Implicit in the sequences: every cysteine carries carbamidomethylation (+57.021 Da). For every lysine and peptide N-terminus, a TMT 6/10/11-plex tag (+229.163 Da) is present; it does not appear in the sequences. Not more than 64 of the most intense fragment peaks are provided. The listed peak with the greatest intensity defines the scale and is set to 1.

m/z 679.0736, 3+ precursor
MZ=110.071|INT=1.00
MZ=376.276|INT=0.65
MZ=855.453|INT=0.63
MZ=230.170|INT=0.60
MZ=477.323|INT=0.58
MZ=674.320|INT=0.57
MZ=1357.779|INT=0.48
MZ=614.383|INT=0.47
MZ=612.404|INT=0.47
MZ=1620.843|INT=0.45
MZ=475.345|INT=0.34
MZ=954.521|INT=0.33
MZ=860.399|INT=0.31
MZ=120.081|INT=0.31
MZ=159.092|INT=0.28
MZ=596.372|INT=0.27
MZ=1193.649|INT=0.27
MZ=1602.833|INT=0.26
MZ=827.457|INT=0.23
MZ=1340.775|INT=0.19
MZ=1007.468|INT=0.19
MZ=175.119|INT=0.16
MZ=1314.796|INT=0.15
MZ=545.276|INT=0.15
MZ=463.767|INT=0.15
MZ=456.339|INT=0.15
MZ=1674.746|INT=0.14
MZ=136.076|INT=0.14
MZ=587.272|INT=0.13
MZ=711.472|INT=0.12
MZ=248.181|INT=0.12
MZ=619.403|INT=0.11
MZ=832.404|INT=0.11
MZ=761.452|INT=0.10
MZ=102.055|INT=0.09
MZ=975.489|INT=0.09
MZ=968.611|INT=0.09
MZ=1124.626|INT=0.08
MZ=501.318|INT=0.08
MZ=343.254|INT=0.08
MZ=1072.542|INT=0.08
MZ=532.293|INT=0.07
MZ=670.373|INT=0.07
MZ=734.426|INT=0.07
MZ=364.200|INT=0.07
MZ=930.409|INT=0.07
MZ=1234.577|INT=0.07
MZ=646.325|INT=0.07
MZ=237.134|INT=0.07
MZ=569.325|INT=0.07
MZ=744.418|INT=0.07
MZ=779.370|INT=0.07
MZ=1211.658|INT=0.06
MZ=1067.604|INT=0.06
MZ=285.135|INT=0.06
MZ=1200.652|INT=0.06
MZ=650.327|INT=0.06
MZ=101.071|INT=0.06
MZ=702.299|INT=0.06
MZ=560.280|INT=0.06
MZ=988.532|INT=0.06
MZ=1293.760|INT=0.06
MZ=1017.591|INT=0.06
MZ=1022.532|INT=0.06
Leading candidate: TTHTGQVLGSLVHVK, probability 99%
PTMs: only the fixed ones | Chemical formula: C85[13C]8H157N23[15N]2O25 | Error: -0.1 ppm | Backbone bonds with an ion: 12 of 14 | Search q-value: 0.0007 | Protein: Cocaine esterase (CES2, O00748) | Location: 35-49 | Taxon: Homo sapiens | Observed mass: 2034.199 Da | Residues whose order the peaks leave open: T1-H3
Identified fragments: 101.07 [imm Q], 110.07 [imm H], 230.17 [intact tag], 364.20 [b5^2], 376.28 [y1], 475.35 [y2], 569.33 [b3], 612.40 [y3], 670.37 [b4], 711.47 [y4], 827.46 [a6], 855.45 [b6], 954.52 [b7], 968.61 [y7], 1067.60 [b8], 1124.63 [b9], 1193.65 [b10-18], 1211.66 [b10]

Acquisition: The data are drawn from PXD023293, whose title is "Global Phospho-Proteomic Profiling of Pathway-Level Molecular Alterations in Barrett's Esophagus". organism=Homo sapiens. Sample details: material: esophageal biopsy; multiplexed: Barrett's esophagus, paired adjacent normal and non-Barrett's control biopsies. Proteolysis: trypsin. Recorded on Q Exactive HF-X. Fragment peaks have been charge-reduced to 1+ wherever their charge could be determined.